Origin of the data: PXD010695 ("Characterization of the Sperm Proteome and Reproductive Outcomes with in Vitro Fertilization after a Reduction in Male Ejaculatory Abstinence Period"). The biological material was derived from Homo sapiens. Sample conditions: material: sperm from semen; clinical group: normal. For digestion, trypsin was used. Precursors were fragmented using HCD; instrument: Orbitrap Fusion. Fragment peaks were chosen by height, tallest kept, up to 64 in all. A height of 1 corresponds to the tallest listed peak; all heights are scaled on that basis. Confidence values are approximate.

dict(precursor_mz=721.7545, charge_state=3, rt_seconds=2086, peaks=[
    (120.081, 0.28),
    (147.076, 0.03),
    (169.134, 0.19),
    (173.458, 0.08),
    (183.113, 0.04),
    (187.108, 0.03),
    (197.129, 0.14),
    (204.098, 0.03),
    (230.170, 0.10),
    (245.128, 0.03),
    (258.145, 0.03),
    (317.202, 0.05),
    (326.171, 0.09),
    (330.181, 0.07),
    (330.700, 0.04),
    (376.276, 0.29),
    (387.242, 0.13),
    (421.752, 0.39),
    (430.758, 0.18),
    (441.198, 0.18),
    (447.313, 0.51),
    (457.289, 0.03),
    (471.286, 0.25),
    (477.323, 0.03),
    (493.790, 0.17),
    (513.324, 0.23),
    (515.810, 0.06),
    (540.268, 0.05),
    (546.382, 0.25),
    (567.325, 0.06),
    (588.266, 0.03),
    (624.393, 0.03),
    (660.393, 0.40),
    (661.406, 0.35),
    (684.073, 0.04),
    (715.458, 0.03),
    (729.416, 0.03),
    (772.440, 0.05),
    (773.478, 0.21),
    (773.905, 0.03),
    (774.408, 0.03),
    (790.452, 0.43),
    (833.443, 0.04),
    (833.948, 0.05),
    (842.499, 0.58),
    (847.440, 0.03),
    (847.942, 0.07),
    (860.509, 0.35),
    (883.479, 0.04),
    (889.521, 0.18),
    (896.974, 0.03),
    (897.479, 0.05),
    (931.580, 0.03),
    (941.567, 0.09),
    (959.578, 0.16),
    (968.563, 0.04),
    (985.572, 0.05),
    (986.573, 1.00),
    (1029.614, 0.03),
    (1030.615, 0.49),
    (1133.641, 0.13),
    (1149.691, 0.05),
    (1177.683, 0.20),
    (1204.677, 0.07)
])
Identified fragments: 376.28 [y1 +K[+229.1629]], 447.31 [y2 +A], 546.38 [y3 +V], 661.41 [y4 +D], 790.45 [y5 +E], 889.52 [y6 +V], 986.57 [y7 +P], 493.79 [y7^2], 1133.64 [y8 +F], 567.33 [y8^2], 1204.68 [y9 +A], 317.20 [b1 +[+229.1629]-S], 513.32 [b3 +PV], 660.39 [b4 +F], 773.48 [b5 +L], 860.51 [b6 +S], 959.58 [b7 +V], 1030.62 [b8 +A], 1177.68 [b9 +F], 772.44 [y5-H2O], 968.56 [y7-H2O], 842.50 [b6-H2O], 941.57 [b7-H2O], 931.58 [a7], 1149.69 [a9], 169.13 [int. PV-CO], 187.11 [int. SV], 197.13 [int. PV], 245.13 [int. FP], 258.15 [int. SVA], 326.17 [int. PVE], 441.20 [int. PVED], 540.27 [int. PVEDV], 120.08 [immonium F], 230.17 [intact tag]
Top hit: [+229.1629]-SPVFLSVAFPVEDVAK[+229.1629], 0.99
Molecular formula: C97[13C]8H165N19[15N]2O27
Monoisotopic mass: 2162.2393 Da
Neutral mass: 2162.242 Da
Residues the ladder does not order: P2-V3